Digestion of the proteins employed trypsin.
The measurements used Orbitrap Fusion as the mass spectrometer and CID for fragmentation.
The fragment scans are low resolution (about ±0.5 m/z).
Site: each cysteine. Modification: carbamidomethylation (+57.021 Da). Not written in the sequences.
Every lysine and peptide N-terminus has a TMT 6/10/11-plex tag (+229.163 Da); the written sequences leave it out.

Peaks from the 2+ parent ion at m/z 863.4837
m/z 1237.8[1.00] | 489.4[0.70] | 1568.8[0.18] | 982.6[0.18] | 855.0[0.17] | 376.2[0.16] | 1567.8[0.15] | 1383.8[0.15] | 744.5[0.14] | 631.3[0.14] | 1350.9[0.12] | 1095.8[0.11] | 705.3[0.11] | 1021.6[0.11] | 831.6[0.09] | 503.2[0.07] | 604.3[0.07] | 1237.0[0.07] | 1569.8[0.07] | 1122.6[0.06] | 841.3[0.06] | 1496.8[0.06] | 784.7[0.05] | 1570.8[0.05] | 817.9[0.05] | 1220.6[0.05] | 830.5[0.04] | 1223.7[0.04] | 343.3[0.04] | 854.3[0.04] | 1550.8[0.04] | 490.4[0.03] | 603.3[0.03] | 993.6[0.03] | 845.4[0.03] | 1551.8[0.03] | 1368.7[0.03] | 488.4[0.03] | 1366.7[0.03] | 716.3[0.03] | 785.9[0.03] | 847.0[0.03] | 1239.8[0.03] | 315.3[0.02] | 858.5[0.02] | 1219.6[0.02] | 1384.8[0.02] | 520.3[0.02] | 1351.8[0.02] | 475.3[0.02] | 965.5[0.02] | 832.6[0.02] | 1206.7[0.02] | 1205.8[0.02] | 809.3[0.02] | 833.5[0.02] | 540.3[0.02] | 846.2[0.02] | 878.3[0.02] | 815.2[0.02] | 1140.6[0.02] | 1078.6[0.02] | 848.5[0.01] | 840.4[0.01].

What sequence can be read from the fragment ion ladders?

In neutral form, the 2+ precursor at m/z 863.4837 has a mass of 1724.953 Da.

y fragments, read from the C-terminus, starting with one water and one proton (19.018):
y1 376.2: +357.2 = K(+229.16)
y2 489.4: +113.2 = L/I
y3 604.3: +114.9 = D
y4 705.3: +101.0 = T
y6 982.6: +277.3 = a gap that may be N + Y (this step gives no order)
y7 1095.8: +113.2 = L/I
y8 1223.7: +127.9 = Q
y9 1383.8: +160.1 = C(+57.02)
Going from the last y ion to the whole peptide (MH+): 342.2 = L/I with the terminal +229.16

The b ions, taken from the N-terminus, build up from a proton (1.007):
b1 343.3: +342.3 = L/I with the terminal +229.16
b2 503.2: +159.9 = C(+57.02)
b3 631.3: +128.1 = Q
b4 744.5: +113.2 = L/I
b5 858.5: +114.0 = N
b6 1021.6: +163.1 = Y
b7 1122.6: +101.0 = T
b8 1237.8: +115.2 = D
b9 1350.9: +113.1 = L/I
The whole peptide (MH+ - H2O) lies 357.0 above the last b ion, matching K(+229.16)

The peptide LCQLNYTDIK is the match, with a theoretical mass of 1724.954 Da. Note that the steps do not separate L from I.

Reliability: 0.99
Fragment assignments: 315.3 is a1, 343.3 is b1, 376.2 is y1, 475.3 is a2, 489.4 is y2, 490.4 is y2 isotope, 503.2 is b2, 604.3 is y3, 631.3 is b3, 705.3 is y4, 744.5 is b4, 830.5 is a5, 841.3 is b5-NH3, 858.5 is b5, 965.5 is y6-NH3, 982.6 is y6, 993.6 is a6, 1021.6 is b6, 1095.8 is y7, 1122.6 is b7, 1205.8 is y8-H2O, 1219.6 is b8-H2O, 1220.6 is b8-NH3, 1223.7 is y8, 1237.8 is b8, 1350.9 is b9, 1351.8 is b9 isotope, 1366.7 is y9-NH3, 1383.8 is y9, 1384.8 is y9 isotope